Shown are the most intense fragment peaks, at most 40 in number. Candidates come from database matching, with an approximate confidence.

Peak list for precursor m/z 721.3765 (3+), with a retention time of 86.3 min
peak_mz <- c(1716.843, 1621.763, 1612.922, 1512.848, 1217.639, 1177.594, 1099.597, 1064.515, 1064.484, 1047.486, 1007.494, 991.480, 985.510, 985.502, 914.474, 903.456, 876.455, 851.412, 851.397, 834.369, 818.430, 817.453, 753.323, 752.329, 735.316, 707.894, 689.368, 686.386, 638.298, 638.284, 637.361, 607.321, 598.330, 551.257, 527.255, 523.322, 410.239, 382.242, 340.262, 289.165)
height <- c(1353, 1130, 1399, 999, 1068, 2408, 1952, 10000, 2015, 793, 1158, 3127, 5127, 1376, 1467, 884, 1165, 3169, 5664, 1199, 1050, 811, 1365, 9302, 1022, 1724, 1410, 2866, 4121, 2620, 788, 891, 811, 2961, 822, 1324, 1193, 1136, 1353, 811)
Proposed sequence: GPAALLYGGNAIGGVVNSFDNR (firm)
Modified residues: none | Chemical formula: C95H148N28O30 | Precursor mass error: +7.4 ppm | Matched intensity: 60% | Cleavages seen: 12 of 21 | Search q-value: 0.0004 | Order not fixed by the main ion series: G1-L5, G8-N10, G14-V15, F19-D20, N21-R22
Marked peaks:
289.17  y2
382.24  a5
410.24  b5
523.32  b6
551.26  y4
638.28  y5
686.39  b7
752.33  y6
834.37  y7-NH3
851.40  y7
914.47  b10
985.51  b11
1007.49  y9
1047.49  y10-NH3
1064.52  y10
1177.59  y11
1621.76  y16-H2O

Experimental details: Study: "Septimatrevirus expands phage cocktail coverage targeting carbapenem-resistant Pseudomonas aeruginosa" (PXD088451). Cleavage enzyme: trypsin. What were the spectra measured on? timsTOF HT.